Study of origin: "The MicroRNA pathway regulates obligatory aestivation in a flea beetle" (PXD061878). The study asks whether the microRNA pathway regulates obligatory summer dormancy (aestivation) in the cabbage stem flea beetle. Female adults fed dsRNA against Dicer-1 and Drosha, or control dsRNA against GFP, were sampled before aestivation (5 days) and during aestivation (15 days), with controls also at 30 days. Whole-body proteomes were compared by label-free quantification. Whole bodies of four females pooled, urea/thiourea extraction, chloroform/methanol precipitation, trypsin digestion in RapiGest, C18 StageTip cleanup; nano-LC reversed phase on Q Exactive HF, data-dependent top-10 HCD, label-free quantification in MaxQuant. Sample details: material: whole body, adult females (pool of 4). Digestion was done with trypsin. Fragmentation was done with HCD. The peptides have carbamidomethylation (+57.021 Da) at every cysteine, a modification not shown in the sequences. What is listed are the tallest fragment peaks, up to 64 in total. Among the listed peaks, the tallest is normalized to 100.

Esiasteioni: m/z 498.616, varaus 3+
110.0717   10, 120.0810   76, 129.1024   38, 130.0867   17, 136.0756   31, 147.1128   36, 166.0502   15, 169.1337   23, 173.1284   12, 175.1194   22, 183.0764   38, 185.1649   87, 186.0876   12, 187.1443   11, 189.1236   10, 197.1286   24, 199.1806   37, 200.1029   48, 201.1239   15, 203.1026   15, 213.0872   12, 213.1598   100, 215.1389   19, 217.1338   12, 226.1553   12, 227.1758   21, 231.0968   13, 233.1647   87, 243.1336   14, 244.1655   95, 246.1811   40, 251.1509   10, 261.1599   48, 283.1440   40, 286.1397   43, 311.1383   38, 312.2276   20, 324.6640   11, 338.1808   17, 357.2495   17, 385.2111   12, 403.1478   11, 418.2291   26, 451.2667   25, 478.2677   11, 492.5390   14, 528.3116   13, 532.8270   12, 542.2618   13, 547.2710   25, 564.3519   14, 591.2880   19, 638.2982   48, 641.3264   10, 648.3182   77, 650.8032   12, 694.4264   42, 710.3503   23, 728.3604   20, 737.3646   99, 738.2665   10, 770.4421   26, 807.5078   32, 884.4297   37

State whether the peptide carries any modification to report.
No, there is none to report.

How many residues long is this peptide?
14 residues long.

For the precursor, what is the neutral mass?
Taking the proton mass 1.00728 off the m/z and then multiplying by 3 gives 1492.826 Da.

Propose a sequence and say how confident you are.
1) AQETGSIISLHLPK - near certain

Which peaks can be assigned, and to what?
{"Imm-H": 110.0717, "y1-H2O": 129.1024, "y1-NH3": 130.0867, "y1": 147.1128, "b2-NH3": 183.0764, "b2": 200.1029, "y2-H2O": 226.1553, "y2": 244.1655, "b3-H2O": 311.1383, "int. SLH": 338.1808, "y3": 357.2495, "int. ISLH": 451.2667, "y10(2+)": 532.8270, "y6": 694.4264, "y7": 807.5078}
Looks chimeric with: LFVCSFPK (2+), giving b2 261.1599, y4 478.2677, y5 638.2982, y6 737.3646, y7 884.4297